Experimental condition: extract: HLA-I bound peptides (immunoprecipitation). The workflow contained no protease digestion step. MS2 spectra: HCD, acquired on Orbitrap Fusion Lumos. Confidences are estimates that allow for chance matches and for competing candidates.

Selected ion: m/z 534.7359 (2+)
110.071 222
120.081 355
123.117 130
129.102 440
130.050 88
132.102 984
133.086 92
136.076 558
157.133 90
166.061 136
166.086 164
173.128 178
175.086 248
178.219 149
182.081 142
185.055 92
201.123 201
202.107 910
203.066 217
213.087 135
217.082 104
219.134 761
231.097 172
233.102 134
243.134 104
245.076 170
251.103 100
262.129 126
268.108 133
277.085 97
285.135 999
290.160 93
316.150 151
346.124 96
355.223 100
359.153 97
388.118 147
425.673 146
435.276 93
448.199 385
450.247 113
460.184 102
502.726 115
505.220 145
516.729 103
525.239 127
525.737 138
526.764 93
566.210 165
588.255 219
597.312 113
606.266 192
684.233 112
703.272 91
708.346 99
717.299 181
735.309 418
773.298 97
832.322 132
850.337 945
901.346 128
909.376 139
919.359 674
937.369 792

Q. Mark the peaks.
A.
| m/z | ion |
|---|---|
| 132.102 | y1 |
| 219.134 | y2 |
| 285.135 | b2 |
| 448.199 | b3 |
| 505.220 | b4 |
| 606.266 | b5 |
| 735.309 | b6 |
| 850.337 | b7 |
| 425.673 | b7++ |
| 937.369 | b8 |
| 201.123 | y2-H2O |
| 316.150 | y3-H2O |
| 588.255 | b5-H2O |
| 717.299 | b6-H2O |
| 359.153 | b6-H2O++ |
| 832.322 | b7-H2O |
| 919.359 | b8-H2O |
| 460.184 | b8-H2O++ |
| 909.376 | a8 |
| 185.055 | internal DS-H2O |
| 203.066 | internal DS |
| 213.087 | internal TE-H2O |
| 217.082 | internal ED-CO |
| 231.097 | internal TE |
| 245.076 | internal ED |
| 346.124 | internal TED |
| 110.071 | immonium H |
| 120.081 | immonium F |
| 136.076 | immonium Y |

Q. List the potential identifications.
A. FHYGTEDSL (prob. 99%)

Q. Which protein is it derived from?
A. Tartrate-resistant acid phosphatase type 5 (ACP5, P13686), residues 281 to 289.

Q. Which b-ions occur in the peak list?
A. b2, b3, b4, b5, b6, b7 and b8.

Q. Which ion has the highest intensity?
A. m/z 285.135 is assigned as b2, that is, the first 2 residues (FH), charge 1+.

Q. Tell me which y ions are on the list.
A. y1 and y2.